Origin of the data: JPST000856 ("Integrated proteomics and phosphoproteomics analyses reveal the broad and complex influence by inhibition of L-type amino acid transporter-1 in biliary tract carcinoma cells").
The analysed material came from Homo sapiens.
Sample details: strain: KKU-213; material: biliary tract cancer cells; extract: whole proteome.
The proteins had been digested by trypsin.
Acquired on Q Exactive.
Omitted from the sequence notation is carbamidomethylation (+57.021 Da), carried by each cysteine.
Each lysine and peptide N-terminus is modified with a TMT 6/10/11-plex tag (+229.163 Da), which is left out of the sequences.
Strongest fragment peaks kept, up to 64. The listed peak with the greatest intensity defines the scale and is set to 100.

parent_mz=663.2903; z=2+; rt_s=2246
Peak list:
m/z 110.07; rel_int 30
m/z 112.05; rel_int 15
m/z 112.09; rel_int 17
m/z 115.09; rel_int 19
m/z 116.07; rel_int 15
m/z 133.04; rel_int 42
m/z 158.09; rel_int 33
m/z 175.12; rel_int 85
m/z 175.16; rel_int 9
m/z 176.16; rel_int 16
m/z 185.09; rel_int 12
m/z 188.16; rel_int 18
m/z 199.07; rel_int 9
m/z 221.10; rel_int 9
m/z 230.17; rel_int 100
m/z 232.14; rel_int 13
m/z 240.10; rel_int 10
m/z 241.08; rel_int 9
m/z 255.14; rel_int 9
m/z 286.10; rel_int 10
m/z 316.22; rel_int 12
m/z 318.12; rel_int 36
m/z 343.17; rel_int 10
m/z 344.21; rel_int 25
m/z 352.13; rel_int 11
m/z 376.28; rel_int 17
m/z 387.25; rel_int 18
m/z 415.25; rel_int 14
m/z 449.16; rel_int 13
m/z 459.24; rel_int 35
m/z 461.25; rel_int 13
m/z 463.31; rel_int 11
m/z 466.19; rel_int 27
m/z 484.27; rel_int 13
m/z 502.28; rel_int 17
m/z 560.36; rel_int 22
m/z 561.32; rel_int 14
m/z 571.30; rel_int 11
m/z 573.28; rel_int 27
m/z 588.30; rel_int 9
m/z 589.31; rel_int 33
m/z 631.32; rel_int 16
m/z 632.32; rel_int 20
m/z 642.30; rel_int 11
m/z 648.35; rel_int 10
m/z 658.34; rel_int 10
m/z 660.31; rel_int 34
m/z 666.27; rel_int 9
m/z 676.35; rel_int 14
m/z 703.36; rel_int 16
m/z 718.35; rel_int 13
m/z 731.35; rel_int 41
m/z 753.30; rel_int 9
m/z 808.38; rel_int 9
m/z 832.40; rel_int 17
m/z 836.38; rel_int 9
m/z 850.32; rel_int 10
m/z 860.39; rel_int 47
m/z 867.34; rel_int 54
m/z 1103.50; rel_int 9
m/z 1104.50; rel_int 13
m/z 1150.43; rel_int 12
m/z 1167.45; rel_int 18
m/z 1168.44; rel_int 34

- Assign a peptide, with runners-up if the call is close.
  {"NDNSAEMCR": 0.99}

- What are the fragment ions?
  {"230.17": "intact tag", "175.12": "y1", "867.34": "y7", "860.39": "b6", "133.04": "immonium C(cam)", "731.35": "b5", "318.12": "y2-NH3", "459.24": "b2", "660.31": "b4", "158.09": "y1-NH3", "573.28": "b3", "466.19": "y3", "344.21": "b1", "632.32": "a4", "832.40": "a6", "112.09": "immonium R-NH3", "703.36": "a5", "449.16": "y3-NH3", "316.22": "a1", "642.30": "b4-H2O", "850.32": "y7-NH3", "666.27": "y5", "753.30": "y6"}

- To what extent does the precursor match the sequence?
  Theoretical m/z = 663.2924, thus error = -3.2 ppm.

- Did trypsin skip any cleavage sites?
  Zero.

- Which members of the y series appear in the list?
  y1, y3, y5, y6 and y7.